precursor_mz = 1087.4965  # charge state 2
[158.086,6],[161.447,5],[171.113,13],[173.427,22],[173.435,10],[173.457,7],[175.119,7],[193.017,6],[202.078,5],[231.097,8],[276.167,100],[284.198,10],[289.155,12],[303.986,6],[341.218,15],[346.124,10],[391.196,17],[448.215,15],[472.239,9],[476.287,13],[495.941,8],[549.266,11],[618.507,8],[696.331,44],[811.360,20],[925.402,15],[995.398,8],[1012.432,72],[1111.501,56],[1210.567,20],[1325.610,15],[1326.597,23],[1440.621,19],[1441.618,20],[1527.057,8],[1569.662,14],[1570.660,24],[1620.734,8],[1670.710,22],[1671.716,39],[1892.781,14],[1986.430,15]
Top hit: GILGYTEDDVVSNDFTGDTR
Match confidence: near certain
Chemical formula: C92H140N24O37; Calculated mass: 2172.9811 Da; Cleavages seen: 18 of 19; Precursor neutral mass: 2172.978 Da; Order taken from the database: G1-I2
Annotated peaks:
mz,ion
276.167,y2+
1012.432,y9+
1111.501,y10+
696.331,y6+
1671.716,y15+ isotope
1570.660,y14+ isotope
1670.710,y15+
1441.618,y13+ isotope
811.360,y7+
1210.567,y11+
1440.621,y13+
391.196,y3+
448.215,y4+
341.218,b4+
925.402,y8+
1325.610,y12+
1569.662,y14+
171.113,b2+
549.266,y5+
284.198,b3+
346.124,internal-TED
995.398,y9-NH3+
231.097,internal-TE
175.119,y1+

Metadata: enzyme=trypsin. Fragmentation: HCD; instrument: Orbitrap Fusion.